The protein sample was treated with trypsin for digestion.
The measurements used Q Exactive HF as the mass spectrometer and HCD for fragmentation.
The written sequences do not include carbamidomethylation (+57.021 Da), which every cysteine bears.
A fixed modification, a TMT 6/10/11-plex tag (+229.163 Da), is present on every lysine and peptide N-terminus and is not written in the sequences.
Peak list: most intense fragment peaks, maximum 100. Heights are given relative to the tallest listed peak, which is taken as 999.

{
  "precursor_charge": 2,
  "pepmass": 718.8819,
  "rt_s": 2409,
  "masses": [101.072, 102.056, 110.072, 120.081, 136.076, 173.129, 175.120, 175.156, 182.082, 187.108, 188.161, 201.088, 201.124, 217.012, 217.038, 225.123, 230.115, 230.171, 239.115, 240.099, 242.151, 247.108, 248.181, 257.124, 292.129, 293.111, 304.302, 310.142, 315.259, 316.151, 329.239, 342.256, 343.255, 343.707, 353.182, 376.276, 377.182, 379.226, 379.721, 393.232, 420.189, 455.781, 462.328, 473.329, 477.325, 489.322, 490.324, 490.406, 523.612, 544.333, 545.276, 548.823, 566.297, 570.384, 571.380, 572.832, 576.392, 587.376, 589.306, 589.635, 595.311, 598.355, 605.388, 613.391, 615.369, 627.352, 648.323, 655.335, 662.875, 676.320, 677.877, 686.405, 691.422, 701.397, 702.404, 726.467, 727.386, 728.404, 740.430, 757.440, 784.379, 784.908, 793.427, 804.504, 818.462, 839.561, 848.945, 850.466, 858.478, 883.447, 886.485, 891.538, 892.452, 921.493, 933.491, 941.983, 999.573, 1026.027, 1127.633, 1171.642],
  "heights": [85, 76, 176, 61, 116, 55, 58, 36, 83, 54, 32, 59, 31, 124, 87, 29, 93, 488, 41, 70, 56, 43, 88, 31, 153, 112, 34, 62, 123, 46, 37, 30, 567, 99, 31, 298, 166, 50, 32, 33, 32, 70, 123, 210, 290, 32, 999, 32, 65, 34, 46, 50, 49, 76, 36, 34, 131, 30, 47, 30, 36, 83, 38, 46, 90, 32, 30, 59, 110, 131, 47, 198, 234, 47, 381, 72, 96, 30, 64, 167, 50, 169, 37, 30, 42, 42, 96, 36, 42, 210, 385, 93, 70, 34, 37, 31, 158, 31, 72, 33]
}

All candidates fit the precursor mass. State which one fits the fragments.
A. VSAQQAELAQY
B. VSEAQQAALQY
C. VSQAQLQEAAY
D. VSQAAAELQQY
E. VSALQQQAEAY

Chosen: D (VSQAAAELQQY). Matched ions (b and y): 5 for A, 5 for B, 4 for C, 10 for D and 2 for E.

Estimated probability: 99%
Peak annotations: Imm-Q (101.072), Imm-E (102.056), Imm-Y (136.076), y1 (182.082), whole tag (230.171), y2-H2O (292.129), y2-NH3 (293.111), y2 (310.142), b1 (329.239), y3-H2O (420.189), b3 (544.333), a4 (587.376), b4 (615.369), b5 (686.405), b6 (757.440), b7 (886.485), b8 (999.573), b9 (1127.633)